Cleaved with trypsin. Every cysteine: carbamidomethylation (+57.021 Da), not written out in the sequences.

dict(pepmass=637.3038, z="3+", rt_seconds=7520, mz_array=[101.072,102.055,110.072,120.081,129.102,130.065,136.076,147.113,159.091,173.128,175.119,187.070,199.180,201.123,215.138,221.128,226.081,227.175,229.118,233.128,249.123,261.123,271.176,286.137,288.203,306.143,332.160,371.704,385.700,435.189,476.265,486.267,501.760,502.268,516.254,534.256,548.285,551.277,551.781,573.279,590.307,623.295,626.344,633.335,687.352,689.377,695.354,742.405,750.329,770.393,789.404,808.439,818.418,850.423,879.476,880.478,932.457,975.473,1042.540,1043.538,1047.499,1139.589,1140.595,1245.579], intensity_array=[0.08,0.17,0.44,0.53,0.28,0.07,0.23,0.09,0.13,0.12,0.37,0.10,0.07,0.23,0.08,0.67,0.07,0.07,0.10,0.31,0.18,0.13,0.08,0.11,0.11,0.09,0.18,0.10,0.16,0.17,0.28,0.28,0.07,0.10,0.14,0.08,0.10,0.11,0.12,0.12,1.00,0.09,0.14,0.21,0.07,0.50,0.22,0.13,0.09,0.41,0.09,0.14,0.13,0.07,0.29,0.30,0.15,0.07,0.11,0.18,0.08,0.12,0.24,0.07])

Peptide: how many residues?
A total of 17 residues.

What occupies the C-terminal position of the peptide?
It is arginine (R).

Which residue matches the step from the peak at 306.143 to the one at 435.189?
The interval measures 129.046 and matches glutamate (E), residue mass 129.043.

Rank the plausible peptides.
TFGEVTDLDNEVNGMLR (99%)

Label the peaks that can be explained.
102.06: imm E | 120.08: imm F | 173.13: internal VT-CO | 175.12: y1 | 187.07: internal GE | 201.12: internal VT | 221.13: a2 | 229.12: internal EV | 249.12: b2 | 271.18: y2-NH3 | 288.20: y2 | 306.14: b3 | 435.19: b4 | 476.27: y4 | 534.26: b5 | 573.28: y5-NH3 | 590.31: y5 | 689.38: y6 | 750.33: b7 | 818.42: y7 | 932.46: y8
Probable co-eluting peptide: TRLDFHPYAIFLMER/3 at m/z 637.00, with 486.27: b4 | 548.29: y4 | 633.34: b5 | 695.35: y5 | 770.39: b6 | 808.44: y6 | 879.48: y7 | 1042.54: y8 | 1139.59: y9